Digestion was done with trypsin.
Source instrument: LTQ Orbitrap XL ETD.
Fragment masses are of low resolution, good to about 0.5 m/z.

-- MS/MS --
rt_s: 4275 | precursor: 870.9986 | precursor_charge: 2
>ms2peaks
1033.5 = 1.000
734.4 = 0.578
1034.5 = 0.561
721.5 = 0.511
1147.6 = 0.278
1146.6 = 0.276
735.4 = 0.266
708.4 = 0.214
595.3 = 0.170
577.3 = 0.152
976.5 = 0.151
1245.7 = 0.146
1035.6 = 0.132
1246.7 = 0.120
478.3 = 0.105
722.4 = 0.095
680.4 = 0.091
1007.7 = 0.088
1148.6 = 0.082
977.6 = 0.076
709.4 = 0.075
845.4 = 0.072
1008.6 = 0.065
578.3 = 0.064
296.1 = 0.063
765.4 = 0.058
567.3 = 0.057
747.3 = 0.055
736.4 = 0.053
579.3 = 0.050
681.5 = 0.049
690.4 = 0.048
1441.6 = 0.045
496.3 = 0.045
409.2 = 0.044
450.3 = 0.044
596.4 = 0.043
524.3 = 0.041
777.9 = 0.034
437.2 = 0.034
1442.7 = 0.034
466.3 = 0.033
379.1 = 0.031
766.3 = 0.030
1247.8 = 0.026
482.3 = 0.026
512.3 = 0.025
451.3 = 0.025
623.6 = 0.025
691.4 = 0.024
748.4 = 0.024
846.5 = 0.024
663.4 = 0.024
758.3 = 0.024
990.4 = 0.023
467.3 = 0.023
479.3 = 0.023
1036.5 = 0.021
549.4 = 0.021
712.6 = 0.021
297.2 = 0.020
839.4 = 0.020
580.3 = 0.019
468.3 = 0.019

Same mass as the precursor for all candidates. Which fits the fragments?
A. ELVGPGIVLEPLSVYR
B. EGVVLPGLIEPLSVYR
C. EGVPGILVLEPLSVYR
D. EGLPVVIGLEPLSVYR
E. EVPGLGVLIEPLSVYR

D

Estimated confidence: 0.99
Fragment annotation:
437.2 → y3+
524.3 → y4+
734.4 → y6+
976.5 → y8+
1033.5 → y9+
1146.6 → y10+
1245.7 → y11+
721.5 → y13++
496.3 → b5+
595.3 → b6+
708.4 → b7+
765.4 → b8+
1007.7 → b10+
845.4 → y7-H2O+
379.1 → b4-H2O+
478.3 → b5-H2O+
577.3 → b6-H2O+
690.4 → b7-H2O+
747.3 → b8-H2O+
567.3 → a6+
680.4 → a7+
596.4 → b6+ 13C
709.4 → b7+ 13C
735.4 → y6+ 13C
748.4 → b8-H2O+ 13C
766.3 → b8+ 13C
977.6 → y8+ 13C
1008.6 → b10+ 13C
1034.5 → y9+ 13C
1246.7 → y11+ 13C